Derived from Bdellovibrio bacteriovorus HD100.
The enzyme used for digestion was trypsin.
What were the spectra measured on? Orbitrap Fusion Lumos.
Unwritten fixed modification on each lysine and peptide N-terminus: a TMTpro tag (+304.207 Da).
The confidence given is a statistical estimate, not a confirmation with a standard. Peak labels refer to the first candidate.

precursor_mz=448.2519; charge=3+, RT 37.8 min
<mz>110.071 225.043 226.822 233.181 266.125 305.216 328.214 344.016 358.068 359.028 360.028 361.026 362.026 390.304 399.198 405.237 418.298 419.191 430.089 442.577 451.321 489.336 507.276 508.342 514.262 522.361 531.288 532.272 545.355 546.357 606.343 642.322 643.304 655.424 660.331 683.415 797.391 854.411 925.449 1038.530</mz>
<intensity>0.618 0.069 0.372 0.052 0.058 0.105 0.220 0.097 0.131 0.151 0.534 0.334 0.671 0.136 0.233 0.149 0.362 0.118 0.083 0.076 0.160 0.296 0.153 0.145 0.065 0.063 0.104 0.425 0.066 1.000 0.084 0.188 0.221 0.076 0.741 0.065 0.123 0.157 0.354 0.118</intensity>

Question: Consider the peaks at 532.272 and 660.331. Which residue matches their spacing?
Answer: The match is glutamine (Q): gap 128.059, residue mass 128.059.

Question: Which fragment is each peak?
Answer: 110.07 [imm(H)], 266.13 [int. HQ], 305.22 [intact tag], 390.30 [a_1], 399.20 [y_6^2], 418.30 [b_1], 419.19 [y_3], 442.58 [precursor-NH3^3], 489.34 [b_2], 514.26 [y_4-H2O], 532.27 [y_4], 546.36 [b_3], 642.32 [y_5-H2O], 643.30 [y_5-NH3], 655.42 [a_4], 660.33 [y_5], 683.42 [b_4], 797.39 [y_6], 854.41 [y_7], 925.45 [y_8]

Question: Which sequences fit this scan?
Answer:
  LAGHQLRDE - high, 99%